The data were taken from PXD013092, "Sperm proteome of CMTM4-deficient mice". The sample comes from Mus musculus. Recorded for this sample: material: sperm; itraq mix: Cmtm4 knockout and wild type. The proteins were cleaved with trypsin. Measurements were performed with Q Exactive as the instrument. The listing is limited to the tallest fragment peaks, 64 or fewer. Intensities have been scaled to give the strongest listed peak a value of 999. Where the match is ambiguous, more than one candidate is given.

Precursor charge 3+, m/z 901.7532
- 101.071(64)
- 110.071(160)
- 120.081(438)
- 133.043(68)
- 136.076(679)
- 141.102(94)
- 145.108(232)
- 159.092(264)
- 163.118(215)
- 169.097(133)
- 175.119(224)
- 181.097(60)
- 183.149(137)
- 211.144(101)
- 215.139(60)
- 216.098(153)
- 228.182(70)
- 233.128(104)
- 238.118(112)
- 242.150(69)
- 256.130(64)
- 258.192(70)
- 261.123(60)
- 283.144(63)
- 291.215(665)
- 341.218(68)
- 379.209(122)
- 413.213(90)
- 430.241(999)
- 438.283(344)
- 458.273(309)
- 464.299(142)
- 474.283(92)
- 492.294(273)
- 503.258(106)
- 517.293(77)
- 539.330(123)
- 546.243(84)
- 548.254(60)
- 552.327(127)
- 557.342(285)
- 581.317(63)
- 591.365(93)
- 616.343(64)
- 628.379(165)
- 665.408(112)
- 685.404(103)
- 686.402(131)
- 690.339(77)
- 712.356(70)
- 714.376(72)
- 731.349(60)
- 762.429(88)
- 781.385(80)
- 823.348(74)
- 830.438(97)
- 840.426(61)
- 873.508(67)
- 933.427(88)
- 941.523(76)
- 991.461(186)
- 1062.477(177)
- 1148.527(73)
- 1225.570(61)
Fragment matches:
  175.119 y1 +R
  546.243 y4 +PNC[Carbamidomethyl]
  823.348 y6 +YN
  517.293 b3 +[iTRAQ4plex]-C[Carbamidomethyl]IV
  714.376 b5-H2O
  101.071 Imm-Q
  133.043 Imm-C(cam)
  136.076 Imm-Y
  159.092 Imm-W
  145.108 whole tag
Possible sequences:
1. [iTRAQ4plex]-C[Carbamidomethyl]IVQSYLQWLQDSDYNPNC[Carbamidomethyl]R, probability 60%
2. something unlisted, probability 40%
Precursor neutral mass: 2702.238 Da